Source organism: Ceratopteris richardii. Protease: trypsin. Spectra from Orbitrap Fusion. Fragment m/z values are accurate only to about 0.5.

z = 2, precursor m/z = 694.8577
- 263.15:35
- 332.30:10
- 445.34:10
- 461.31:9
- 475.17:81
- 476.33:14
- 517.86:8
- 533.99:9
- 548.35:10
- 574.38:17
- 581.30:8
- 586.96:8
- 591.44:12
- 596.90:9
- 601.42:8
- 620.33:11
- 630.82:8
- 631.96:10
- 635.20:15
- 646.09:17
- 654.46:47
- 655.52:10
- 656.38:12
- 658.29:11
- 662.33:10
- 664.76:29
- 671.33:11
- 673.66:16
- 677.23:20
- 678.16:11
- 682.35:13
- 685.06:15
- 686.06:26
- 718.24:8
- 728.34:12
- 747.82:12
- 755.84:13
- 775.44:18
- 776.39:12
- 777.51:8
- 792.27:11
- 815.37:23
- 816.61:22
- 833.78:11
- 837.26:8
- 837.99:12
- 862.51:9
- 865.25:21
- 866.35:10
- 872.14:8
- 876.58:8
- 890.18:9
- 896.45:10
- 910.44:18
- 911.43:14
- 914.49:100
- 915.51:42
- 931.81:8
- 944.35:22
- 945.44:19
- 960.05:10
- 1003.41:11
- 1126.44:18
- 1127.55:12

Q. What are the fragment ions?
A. 263.15 -> y2; 475.17 -> y4; 671.33 -> y6; 728.34 -> y7; 944.35 -> y9; 332.30 -> b3; 445.34 -> b4; 718.24 -> b7; 914.49 -> b9; 896.45 -> b9-H2O; 574.38 -> b5 or y5; 815.37 -> y8 or b8; 686.06 -> precursor-H2O(2+); 476.33 -> y4+i; 915.51 -> b9+i

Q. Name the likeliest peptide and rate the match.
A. FALIESGPVPDPF
Match confidence: almost certain, 99%

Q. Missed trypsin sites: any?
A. No missed cleavages.

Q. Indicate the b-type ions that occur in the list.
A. b3, b4, b7 and b9.

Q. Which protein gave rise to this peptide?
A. lactoylglutathione lyase (KP509_31G063600, A0A8T2QYQ6), residues 140 to 152.

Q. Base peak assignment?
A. For m/z 914.49, the assignment is b9: the first 9 residues (FALIESGPV), charge 1+.